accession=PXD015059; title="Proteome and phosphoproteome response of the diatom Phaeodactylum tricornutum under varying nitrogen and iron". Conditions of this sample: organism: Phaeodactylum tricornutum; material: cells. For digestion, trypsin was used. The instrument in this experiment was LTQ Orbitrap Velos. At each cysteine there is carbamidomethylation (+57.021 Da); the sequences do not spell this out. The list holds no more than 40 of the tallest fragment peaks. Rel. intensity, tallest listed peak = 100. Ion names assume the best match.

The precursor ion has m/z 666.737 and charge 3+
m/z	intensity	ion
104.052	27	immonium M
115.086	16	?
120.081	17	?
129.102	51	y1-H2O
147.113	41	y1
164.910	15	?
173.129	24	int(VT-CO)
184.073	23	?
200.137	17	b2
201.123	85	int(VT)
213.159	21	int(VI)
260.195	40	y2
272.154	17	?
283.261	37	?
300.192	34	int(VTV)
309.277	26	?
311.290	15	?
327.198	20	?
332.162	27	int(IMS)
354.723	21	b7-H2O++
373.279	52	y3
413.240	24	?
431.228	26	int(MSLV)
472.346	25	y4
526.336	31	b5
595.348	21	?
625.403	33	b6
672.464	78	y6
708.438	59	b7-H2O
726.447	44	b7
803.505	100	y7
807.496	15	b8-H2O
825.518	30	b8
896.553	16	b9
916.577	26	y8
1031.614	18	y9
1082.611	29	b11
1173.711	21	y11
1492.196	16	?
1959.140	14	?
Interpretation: AKNVIVTVAADIMSLVLLK
Confidence: 0.99
Chemical formula: C91H164N22O25S | Explained intensity: 79% | Bond coverage: 14 of 18